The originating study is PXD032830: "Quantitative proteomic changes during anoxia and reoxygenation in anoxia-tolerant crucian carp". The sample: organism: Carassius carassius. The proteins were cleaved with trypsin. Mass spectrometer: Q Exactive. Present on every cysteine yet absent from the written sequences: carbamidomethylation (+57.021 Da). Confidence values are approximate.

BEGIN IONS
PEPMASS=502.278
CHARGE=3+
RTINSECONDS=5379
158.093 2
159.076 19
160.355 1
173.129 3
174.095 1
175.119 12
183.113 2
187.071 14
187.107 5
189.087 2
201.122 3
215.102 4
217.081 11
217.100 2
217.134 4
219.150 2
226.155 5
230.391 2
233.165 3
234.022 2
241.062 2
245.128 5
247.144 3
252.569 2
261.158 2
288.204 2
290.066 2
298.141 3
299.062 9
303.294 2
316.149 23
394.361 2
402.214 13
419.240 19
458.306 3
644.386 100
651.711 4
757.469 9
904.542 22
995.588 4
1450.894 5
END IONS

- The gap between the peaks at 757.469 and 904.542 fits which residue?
  Gap of 147.073 observed, consistent with residue mass 147.068 for phenylalanine (F).

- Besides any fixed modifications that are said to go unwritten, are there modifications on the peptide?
  Nope.

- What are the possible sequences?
  - GEVTDVFIPKPFR, 0.99

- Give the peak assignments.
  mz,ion
158.093,y1-NH3
159.076,a2
173.129,internal VT-CO
175.119,y1
183.113,internal VT-H2O
187.071,b2
187.107,internal DV-CO
189.087,internal TD-CO
201.122,internal VT
215.102,internal DV
217.081,internal TD
217.134,internal PF-CO
219.150,internal VF-CO
226.155,internal PK
233.165,internal FI-CO
245.128,internal PF
247.144,internal VF
261.158,internal FI
298.141,internal VTD-H2O
316.149,internal VTD
402.214,y3-NH3
419.240,y3
644.386,y5
757.469,y6
904.542,y7

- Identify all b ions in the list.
  b2.

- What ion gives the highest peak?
  m/z 644.386 is assigned as y5, that is, the last 5 residues (PKPFR), charge 1+.

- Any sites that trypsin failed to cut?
  No missed cleavages.